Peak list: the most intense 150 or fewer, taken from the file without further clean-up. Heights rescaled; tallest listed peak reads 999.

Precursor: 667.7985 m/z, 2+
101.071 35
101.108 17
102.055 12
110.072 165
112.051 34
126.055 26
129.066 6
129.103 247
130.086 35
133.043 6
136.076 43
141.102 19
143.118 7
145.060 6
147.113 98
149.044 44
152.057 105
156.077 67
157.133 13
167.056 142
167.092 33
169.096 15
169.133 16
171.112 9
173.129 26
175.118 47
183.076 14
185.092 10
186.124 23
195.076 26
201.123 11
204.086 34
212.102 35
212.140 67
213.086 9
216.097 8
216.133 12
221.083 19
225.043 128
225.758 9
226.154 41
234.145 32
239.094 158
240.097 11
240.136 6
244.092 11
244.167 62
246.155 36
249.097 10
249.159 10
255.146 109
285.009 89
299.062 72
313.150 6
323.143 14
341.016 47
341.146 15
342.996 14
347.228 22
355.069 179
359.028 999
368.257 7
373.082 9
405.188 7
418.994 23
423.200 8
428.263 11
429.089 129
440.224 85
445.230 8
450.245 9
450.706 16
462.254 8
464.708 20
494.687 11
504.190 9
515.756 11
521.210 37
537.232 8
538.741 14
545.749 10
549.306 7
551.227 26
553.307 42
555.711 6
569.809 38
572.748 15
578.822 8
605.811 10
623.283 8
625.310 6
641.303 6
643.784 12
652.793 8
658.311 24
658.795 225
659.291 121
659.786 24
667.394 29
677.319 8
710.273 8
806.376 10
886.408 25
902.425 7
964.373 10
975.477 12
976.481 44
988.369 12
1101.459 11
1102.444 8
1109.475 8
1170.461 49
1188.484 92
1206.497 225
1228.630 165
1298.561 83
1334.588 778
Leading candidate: KGNKEDYDLSK with a calcium ion in place of two protons (+37.947 Da) (unlocalised) (confidence 0.75) or anything else (confidence 0.25)
Measured neutral mass: 1333.582 Da
Explained peaks:
a1 101.11
y1-H2O 129.10
y1-NH3 130.09
Y immonium 136.08
y1 147.11
b2-NH3 169.10
b2 186.12
y2-H2O 216.13
y2 234.15
y3 347.23
b4 428.26
y4-NH3 445.23
y4 462.25
b8 2+ 494.69
b9 2+ 551.23
p-H2O 2+ 658.80
p-H2O 2+ isotope 659.29
b6 710.27
b8 988.37
b9 1101.46
b10 1188.48
y10 1206.50
p 1334.59

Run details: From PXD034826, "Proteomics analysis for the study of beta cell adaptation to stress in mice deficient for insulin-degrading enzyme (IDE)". The analysed material came from Mus musculus. Sample conditions: strain: NOD; material: pancreatic islets. Peptides were generated by digestion with trypsin. Analysis was carried out on timsTOF. Where isotope peaks gave a fragment's charge, it was converted to its singly charged m/z.